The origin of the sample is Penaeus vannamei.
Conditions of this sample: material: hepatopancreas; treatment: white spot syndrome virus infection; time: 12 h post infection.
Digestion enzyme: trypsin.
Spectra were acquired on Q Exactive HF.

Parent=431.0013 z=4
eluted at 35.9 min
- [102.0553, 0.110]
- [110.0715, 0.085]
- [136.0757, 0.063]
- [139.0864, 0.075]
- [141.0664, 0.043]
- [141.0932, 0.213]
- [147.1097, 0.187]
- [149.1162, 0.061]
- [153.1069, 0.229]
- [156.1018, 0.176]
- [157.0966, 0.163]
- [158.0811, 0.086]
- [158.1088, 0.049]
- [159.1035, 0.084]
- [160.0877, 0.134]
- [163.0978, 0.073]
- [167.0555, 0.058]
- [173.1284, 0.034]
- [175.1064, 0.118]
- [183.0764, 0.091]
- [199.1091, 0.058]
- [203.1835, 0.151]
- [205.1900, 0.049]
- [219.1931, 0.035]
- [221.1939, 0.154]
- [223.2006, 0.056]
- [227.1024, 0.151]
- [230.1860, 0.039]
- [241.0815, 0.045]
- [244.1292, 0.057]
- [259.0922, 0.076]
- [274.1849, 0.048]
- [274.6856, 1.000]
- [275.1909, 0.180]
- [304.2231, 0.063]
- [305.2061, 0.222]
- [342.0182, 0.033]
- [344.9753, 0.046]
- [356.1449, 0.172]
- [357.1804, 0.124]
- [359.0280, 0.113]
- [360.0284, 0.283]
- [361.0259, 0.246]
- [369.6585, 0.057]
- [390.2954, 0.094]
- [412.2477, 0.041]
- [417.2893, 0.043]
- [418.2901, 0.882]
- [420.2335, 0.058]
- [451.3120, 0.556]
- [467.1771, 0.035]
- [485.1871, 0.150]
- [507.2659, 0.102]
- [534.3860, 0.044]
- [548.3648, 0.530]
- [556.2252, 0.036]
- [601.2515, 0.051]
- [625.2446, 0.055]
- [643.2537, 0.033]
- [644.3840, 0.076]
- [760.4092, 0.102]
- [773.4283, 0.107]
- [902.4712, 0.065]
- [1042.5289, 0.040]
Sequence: [+304.2054]-LPEEEASLPK[+304.2054]
Confidence: 98%
Mods: an iTRAQ 8-plex tag on the N-terminus and an iTRAQ 8-plex tag on K10; Calculated mass: 1719.9868 Da; Mass error: -6.2 ppm; Intensity explained: 43%; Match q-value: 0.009; Species: Penaeus vannamei; Residues whose order the peaks leave open: P2-E3, A6-L8
Labelled peaks: 451.31 y1; 548.36 y2; 274.69 y2(2+); 418.29 b1; 644.38 b3; 773.43 b4; 902.47 b5; 1042.53 b7-H2O; 390.30 a1; 643.25 int(PEEEAS); 102.06 imm(E); 305.21 intact tag